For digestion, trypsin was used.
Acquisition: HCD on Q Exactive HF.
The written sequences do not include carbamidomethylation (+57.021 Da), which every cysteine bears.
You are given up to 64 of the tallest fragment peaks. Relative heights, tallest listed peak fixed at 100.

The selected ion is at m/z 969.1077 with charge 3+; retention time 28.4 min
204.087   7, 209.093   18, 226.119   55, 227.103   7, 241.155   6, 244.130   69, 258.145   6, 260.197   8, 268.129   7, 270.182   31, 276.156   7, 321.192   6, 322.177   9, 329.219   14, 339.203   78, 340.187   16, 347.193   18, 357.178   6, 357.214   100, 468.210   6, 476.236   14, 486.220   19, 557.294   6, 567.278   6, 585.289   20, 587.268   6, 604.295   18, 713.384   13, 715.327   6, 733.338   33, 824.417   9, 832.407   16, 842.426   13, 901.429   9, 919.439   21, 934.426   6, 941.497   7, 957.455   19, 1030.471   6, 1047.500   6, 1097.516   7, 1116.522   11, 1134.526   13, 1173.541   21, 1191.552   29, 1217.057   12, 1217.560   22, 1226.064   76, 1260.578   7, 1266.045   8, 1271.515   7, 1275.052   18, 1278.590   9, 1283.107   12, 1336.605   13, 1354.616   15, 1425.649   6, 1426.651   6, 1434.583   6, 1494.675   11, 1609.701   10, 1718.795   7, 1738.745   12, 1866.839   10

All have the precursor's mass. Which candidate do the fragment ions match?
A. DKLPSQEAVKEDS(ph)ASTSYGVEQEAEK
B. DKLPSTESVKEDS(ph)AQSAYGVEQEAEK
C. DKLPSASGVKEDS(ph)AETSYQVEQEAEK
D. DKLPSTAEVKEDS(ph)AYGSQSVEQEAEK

D, that is, DKLPSTAEVKEDS(ph)AYGSQSVEQEAEK.

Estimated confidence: 0.98
Ion assignments: 226.119 (b2-H2O) | 227.103 (b2-NH3) | 244.130 (b2) | 258.145 (y2-H2O) | 276.156 (y2) | 329.219 (a3) | 339.203 (b3-H2O) | 340.187 (b3-NH3) | 347.193 (y3) | 357.178 (internal VEQ) | 357.214 (b3) | 476.236 (y4) | 486.220 (internal VEQE) | 585.289 (internal PSTAEV) | 587.268 (y5-NH3) | 604.295 (y5) | 713.384 (b7) | 715.327 (y6-H2O) | 733.338 (y6) | 824.417 (b8-H2O) | 832.407 (y7) | 842.426 (b8) | 901.429 (y8-H2O) | 919.439 (y8) | 941.497 (b9) | 1030.471 (y9-NH3) | 1047.500 (y9) | 1116.522 (y10-H2O) | 1134.526 (y10) | 1173.541 (y11-H2O) | 1191.552 (y11) | 1226.064 (y23-H3PO4^2+) | 1266.045 (y23-H2O^2+) | 1275.052 (y23^2+) | 1336.605 (y12-H2O) | 1354.616 (y12) | 1425.649 (y13) | 1426.651 (y13 isotope) | 1494.675 (y14-H3PO4) | 1609.701 (y15-H3PO4) | 1738.745 (y16-H3PO4) | 1866.839 (y17-H3PO4)